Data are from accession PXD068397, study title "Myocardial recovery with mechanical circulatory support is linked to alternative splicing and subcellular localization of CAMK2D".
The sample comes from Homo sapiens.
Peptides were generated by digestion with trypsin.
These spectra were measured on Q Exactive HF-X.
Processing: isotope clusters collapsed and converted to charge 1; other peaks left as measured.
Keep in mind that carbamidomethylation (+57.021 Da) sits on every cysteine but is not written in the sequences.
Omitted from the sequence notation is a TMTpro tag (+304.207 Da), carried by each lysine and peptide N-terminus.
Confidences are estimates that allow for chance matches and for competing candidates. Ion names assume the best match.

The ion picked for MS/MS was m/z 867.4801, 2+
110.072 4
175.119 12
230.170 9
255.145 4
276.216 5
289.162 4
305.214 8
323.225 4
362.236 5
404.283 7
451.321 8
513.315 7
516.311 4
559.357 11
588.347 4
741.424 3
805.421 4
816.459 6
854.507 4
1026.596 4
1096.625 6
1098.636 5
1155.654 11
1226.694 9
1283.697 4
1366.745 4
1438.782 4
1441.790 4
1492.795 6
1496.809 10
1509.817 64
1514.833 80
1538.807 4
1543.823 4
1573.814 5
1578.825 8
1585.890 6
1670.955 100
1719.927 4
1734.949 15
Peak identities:
y1 +R: 175.12
y5: 559.36
y8 +GAE: 816.46
b1 +G: 362.24
b6: 805.42
y7-H2O: 741.42
b3-CH4SO: 516.31
b7-CH4SO: 854.51
whole tag: 305.21
Call: GM(ox)AGPAIGAEGILTR
How sure: very likely
Not ruled out: none close
Modifications: oxidation on M2
Calculated mass: 1732.9466 Da
Backbone bonds with an ion: 5 of 14
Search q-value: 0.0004
Stretches of unproven order: M2-A6, G8-E10, G11-T14